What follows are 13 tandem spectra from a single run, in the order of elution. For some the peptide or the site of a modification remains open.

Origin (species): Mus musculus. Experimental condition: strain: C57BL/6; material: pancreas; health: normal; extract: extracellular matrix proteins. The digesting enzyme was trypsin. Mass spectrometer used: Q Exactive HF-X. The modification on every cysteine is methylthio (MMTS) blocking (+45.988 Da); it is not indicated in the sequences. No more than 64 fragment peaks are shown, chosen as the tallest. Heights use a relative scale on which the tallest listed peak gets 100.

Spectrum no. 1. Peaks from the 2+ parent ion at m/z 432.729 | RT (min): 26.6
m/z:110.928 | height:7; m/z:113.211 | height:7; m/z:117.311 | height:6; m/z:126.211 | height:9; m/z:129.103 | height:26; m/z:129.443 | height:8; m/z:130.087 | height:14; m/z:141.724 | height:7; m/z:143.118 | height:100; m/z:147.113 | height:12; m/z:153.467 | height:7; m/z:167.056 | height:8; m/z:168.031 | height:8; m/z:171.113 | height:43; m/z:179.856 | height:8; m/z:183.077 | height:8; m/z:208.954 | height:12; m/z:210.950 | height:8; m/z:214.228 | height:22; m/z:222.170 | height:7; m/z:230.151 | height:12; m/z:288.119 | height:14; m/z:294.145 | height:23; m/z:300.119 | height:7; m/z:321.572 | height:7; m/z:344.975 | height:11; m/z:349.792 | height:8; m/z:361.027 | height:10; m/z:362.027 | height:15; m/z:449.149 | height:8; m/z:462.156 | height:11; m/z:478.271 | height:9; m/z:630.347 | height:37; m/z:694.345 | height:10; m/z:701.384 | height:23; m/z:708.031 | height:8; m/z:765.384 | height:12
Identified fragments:
m/z 147.113: y1+
m/z 478.271: y4+
m/z 694.345: y6+
m/z 765.384: y7+
m/z 171.113: b2+
m/z 129.103: y1-H2O+
m/z 130.087: y1-NH3+
m/z 630.347: y6-CH4SO+
m/z 701.384: y7-CH4SO+
m/z 143.118: a2+
m/z 230.151: a3+
m/z 288.119: internal ASE
Leading candidate: VASEALM(ox)K [good, 90%]

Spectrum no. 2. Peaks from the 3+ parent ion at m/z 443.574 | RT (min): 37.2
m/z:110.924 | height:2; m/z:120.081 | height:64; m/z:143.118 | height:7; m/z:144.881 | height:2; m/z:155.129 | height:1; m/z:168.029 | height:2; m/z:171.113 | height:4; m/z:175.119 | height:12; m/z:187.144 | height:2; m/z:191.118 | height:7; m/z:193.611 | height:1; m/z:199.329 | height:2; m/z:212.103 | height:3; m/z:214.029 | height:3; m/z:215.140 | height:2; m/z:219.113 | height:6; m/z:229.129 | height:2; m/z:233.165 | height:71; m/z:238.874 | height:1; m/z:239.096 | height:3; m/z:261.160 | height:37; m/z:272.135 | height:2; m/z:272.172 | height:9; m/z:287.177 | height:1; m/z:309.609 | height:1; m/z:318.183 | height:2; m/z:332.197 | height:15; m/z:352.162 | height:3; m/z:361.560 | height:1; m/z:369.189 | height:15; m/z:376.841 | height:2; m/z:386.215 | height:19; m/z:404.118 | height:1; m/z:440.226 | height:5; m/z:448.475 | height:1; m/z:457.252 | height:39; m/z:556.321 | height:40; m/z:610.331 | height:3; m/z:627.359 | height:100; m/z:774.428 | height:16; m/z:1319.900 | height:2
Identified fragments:
m/z 175.119: y1+
m/z 386.215: y4+
m/z 193.611: y4++
m/z 457.252: y5+
m/z 229.129: y5++
m/z 556.321: y6+
m/z 369.189: y4-NH3+
m/z 440.226: y5-NH3+
m/z 212.103: internal GPG
Leading candidate: SHKPEPPVAGPGR [fair, 65%]

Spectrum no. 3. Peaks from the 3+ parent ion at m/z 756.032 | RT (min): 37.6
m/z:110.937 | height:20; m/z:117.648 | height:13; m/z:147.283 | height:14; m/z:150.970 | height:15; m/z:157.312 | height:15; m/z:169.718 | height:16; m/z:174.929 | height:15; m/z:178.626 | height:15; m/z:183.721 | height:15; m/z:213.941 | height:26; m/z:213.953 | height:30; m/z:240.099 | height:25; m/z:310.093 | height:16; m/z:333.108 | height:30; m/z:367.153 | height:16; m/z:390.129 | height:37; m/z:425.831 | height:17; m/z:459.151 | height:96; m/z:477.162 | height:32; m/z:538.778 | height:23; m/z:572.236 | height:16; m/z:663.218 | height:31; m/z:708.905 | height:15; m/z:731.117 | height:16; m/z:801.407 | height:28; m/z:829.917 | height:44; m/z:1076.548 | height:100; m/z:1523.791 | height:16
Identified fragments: no assignments
Leading candidate: none found

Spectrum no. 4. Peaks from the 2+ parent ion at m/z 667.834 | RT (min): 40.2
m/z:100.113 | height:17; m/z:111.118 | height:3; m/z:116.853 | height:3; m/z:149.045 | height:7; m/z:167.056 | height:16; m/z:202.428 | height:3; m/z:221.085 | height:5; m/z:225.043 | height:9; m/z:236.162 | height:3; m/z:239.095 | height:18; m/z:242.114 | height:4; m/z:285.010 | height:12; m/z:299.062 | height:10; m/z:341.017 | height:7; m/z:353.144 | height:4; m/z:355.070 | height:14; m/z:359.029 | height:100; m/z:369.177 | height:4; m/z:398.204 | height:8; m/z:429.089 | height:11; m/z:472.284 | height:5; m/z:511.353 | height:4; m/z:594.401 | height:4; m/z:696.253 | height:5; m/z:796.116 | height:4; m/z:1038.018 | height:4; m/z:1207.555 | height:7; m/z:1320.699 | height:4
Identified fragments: no assignments
Leading candidate: unidentified

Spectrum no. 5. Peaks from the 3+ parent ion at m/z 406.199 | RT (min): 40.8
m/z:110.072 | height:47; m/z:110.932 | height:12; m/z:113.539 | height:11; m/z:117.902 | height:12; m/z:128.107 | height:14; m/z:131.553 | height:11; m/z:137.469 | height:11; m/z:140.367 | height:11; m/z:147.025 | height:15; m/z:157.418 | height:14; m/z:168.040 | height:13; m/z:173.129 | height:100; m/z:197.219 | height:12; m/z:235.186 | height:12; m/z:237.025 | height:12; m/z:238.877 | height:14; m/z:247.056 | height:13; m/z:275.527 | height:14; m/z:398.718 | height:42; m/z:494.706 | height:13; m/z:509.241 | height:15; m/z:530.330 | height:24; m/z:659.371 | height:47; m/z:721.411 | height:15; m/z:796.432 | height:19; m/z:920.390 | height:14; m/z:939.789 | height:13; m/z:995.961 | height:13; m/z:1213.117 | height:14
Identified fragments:
m/z 530.330: y4+
m/z 659.371: y5+
m/z 796.432: y6+
m/z 398.718: y6++
m/z 173.129: a2+
m/z 110.072: H immonium
Leading candidate: TVCAHEELLR [good, 90%]

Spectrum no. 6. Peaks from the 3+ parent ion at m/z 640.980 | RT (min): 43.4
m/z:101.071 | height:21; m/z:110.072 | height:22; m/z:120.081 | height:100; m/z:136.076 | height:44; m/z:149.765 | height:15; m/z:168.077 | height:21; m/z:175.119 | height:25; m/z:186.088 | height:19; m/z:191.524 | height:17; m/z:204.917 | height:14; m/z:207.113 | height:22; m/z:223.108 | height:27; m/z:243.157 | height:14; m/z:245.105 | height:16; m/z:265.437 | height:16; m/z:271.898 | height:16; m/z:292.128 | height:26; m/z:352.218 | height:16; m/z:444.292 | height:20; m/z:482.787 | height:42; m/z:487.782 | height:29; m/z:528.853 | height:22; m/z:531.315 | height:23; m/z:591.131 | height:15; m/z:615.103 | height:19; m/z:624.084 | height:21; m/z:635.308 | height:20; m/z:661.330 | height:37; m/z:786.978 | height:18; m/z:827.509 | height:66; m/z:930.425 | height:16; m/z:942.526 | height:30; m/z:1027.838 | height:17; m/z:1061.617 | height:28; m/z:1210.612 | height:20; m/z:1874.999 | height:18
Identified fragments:
m/z 175.119: y1+
m/z 444.292: y4+
m/z 827.509: y8+
m/z 482.787: y9++
m/z 1061.617: y10+
m/z 531.315: y10++
m/z 1210.612: y11+
m/z 186.088: b2+
m/z 661.330: y12-NH3++
m/z 168.077: b2-H2O+
m/z 101.071: a1+
m/z 635.308: precursor-NH3+++
m/z 292.128: internal YQ
m/z 110.072: H immonium
m/z 120.081: F immonium
m/z 136.076: Y immonium
Leading candidate: QGFSYQCPHGQVVVAVR [good, 90%]

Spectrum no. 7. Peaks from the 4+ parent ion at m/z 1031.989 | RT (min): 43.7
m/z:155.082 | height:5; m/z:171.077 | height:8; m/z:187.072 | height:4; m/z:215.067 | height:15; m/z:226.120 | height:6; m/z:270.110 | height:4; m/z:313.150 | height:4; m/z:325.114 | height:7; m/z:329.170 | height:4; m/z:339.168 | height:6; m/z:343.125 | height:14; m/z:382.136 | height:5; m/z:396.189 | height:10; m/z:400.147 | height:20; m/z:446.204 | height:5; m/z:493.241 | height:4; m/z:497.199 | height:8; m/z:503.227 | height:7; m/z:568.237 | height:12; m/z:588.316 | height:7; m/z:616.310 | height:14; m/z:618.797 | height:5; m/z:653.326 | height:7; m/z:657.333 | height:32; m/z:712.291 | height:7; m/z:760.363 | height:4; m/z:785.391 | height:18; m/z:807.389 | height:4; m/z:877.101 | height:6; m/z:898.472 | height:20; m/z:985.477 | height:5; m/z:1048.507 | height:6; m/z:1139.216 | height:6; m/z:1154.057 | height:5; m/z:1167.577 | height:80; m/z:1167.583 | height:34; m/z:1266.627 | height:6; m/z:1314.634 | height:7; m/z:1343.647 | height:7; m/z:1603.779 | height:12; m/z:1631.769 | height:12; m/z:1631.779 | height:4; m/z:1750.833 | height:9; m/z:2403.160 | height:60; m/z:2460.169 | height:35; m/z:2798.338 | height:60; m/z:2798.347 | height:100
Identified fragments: no assignments
Leading candidate: not identified

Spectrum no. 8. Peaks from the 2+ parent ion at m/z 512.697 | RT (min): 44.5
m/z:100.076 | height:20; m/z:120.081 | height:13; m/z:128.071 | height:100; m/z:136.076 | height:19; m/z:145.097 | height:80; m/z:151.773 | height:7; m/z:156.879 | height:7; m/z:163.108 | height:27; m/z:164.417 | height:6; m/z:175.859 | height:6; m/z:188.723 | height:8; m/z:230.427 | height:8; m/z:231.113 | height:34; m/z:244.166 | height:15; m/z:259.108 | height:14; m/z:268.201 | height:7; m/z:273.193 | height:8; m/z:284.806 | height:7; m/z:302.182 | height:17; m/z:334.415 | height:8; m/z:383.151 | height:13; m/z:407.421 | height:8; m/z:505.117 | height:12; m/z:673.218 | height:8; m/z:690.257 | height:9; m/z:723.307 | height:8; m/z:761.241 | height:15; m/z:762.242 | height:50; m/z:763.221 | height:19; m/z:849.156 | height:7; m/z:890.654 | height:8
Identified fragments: no assignments
Leading candidate: unassigned

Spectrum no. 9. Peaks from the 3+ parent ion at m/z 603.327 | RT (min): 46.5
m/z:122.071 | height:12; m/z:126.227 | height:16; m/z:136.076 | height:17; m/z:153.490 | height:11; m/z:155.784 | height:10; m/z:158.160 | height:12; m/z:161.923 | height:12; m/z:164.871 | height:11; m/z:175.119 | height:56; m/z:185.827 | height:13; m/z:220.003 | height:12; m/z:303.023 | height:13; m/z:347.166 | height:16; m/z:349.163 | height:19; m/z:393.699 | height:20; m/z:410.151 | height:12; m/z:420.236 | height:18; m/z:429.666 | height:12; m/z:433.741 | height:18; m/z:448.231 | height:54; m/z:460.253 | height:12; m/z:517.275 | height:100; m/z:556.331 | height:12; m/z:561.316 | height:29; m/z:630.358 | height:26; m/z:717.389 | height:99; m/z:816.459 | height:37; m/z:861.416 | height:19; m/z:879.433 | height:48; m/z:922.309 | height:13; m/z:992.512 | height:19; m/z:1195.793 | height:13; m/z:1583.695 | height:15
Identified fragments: no assignments
Leading candidate: no confident match

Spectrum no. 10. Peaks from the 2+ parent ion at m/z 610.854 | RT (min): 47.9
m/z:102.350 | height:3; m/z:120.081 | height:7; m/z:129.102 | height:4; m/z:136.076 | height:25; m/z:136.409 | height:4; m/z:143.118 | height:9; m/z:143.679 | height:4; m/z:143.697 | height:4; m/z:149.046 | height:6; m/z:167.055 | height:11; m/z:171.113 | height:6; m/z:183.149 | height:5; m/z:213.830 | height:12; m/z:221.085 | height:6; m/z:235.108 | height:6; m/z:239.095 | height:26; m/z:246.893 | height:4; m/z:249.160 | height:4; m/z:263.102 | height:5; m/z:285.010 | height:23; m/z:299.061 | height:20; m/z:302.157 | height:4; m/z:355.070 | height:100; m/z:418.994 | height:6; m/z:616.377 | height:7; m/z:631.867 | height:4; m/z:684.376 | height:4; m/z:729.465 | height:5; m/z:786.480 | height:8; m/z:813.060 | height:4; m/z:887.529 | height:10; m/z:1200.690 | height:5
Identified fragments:
m/z 616.377: y6+
m/z 729.465: y7+
m/z 786.480: y8+
m/z 887.529: y9+
m/z 171.113: b2+
m/z 143.118: a2+
m/z 136.076: Y immonium
Leading candidate: GIYTGLSAGLLR [good, 90%]

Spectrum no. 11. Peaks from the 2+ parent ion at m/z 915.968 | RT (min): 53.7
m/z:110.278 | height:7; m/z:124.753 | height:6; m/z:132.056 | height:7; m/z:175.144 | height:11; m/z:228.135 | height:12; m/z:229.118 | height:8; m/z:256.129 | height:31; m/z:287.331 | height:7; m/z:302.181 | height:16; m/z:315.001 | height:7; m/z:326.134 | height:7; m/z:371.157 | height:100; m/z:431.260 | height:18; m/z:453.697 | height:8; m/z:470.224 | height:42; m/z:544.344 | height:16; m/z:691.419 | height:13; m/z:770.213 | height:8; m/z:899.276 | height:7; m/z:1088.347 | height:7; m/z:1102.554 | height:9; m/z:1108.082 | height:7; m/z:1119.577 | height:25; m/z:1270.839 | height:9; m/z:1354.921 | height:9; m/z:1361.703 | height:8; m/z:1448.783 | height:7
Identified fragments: no assignments
Leading candidate: unidentified

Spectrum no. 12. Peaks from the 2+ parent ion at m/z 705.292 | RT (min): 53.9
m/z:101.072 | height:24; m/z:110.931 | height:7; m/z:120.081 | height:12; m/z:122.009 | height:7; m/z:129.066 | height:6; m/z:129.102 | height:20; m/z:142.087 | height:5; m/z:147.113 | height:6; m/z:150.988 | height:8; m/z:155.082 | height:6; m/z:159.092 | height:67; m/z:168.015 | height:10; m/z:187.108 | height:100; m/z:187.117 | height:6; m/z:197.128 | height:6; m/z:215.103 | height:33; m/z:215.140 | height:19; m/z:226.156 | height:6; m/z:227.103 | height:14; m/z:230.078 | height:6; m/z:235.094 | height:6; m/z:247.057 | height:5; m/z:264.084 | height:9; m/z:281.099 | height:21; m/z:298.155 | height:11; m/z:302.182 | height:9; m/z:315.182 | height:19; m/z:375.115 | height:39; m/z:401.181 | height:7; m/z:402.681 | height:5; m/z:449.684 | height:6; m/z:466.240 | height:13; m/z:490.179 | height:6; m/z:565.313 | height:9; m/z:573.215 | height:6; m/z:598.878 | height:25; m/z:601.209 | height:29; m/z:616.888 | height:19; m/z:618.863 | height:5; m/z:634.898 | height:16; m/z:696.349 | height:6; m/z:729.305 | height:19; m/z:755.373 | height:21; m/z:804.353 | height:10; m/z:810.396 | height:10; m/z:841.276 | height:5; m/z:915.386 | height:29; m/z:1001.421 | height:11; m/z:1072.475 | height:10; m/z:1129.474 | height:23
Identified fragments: no assignments
Leading candidate: unknown

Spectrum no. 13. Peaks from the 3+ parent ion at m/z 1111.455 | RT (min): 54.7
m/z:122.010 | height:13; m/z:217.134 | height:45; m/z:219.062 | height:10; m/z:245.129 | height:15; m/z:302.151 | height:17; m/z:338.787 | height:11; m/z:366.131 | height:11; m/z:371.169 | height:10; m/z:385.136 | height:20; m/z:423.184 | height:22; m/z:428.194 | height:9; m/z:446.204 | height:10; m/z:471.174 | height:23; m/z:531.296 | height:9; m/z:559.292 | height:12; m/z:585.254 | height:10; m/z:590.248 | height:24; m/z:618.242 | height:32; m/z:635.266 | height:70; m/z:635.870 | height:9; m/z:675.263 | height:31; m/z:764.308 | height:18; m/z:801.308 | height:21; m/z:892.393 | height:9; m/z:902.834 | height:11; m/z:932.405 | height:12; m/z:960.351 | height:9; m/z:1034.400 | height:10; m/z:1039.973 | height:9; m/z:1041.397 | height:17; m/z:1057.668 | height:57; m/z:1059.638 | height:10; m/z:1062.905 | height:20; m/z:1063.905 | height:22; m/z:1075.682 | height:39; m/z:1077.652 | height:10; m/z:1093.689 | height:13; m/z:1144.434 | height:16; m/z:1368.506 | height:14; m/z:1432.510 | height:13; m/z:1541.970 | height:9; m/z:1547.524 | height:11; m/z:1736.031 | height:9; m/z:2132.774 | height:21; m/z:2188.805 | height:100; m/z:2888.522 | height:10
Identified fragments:
m/z 423.184: y3+
m/z 635.266: y5+
m/z 764.308: y6+
m/z 892.393: y7+
m/z 1041.397: y8+
m/z 1432.510: y11+
m/z 1547.524: y12+
m/z 902.834: y15++
m/z 960.351: y16++
m/z 2188.805: y19+
m/z 1144.434: y20++
m/z 471.174: b4+
m/z 618.242: b5+
m/z 675.263: b6+
m/z 932.405: b9+
m/z 1368.506: y11-CH4SO+
m/z 801.308: b8-H2O+
m/z 590.248: a5+
m/z 217.134: internal PF-CO
m/z 245.129: internal PF
m/z 302.151: internal PFG
m/z 385.136: internal GPDD
m/z 446.204: internal PFGSG
m/z 585.254: internal PDDSAV
Leading candidate: (pyro)-QICPFGSGIIVGPDDSAVDM(ox)DECKEPDVCR [firm, 98%]